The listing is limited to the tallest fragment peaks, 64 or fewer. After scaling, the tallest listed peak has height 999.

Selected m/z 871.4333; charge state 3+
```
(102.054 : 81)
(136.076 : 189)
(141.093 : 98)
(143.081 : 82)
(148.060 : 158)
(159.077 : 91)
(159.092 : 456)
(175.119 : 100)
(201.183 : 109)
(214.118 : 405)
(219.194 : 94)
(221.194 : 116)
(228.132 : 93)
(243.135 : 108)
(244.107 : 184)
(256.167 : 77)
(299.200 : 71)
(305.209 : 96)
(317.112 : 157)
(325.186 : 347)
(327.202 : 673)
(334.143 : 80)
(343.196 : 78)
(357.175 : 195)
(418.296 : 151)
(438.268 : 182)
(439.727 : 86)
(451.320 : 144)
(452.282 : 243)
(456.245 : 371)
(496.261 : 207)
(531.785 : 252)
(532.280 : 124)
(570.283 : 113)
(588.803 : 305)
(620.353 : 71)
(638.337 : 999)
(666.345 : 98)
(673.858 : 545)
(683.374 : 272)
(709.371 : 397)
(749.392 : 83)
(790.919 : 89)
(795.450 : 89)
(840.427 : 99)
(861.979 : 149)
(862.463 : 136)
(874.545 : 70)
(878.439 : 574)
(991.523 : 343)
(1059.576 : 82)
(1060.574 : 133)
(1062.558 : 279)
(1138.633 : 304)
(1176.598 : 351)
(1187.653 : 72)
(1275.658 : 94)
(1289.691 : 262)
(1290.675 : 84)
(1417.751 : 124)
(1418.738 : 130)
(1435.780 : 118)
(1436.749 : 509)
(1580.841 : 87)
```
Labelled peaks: y1 +E at 148.06 | y2 +W at 334.14 | b1 +[iTRAQ8plex]-L at 418.30 | b3 +SD at 620.35 | b4 +E at 749.39 | b5 +E at 878.44 | b6 +I at 991.52 | b7 +A at 1062.56 | b8 +N at 1176.60 | b9 +V at 1275.66 | b11 +AA at 1417.75 | int(LASA) at 343.20 | imm. E at 102.05 | imm. Y at 136.08 | imm. W at 159.09
Possible identities:
  [iTRAQ8plex]-LSDEEIANVAAYVLASAEAGWE | 99%
Mods: an iTRAQ 8-plex tag on the N-terminus
Precursor mass error: -6.9 ppm
Share of listed intensity explained: 24%
Backbone bonds with an ion: 11 of 21

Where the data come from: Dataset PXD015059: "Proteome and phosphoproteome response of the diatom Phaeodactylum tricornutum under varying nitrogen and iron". Sample source (organism): Phaeodactylum tricornutum. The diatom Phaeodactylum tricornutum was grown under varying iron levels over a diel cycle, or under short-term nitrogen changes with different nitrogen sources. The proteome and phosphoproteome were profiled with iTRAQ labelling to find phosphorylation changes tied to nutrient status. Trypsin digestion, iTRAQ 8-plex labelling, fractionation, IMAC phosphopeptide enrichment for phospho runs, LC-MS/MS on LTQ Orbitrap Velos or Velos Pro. Sample conditions: material: cells. The proteins underwent trypsin digestion. Instrument = LTQ Orbitrap Velos.